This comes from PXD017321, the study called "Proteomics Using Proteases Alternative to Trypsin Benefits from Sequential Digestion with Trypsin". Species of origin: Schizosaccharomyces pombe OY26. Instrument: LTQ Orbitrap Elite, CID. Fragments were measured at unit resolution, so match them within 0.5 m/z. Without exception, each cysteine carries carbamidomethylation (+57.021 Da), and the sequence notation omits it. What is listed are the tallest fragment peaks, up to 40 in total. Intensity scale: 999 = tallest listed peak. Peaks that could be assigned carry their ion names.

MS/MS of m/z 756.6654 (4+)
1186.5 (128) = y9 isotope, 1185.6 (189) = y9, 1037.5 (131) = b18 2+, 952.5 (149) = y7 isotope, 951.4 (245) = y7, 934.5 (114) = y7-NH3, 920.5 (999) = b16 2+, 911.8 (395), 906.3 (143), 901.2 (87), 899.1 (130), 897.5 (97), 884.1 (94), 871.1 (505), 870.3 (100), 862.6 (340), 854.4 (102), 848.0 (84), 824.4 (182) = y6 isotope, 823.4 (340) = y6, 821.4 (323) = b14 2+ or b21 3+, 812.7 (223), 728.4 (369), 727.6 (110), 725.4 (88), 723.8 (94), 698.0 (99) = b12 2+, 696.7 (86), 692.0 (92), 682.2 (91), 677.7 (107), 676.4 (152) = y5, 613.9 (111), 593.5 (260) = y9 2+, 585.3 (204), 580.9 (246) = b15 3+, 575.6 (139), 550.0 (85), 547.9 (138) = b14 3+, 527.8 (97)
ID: DVREVARRADILVFVVPHQFIERVC, 0.90
Elemental formula: C135H219N41O36S
Intensity explained: 48%
Backbone bonds with an ion: 7 of 24
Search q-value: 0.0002
Residues the ladder does not order: D1-L12, V13-F14, P17-H18, I21-C25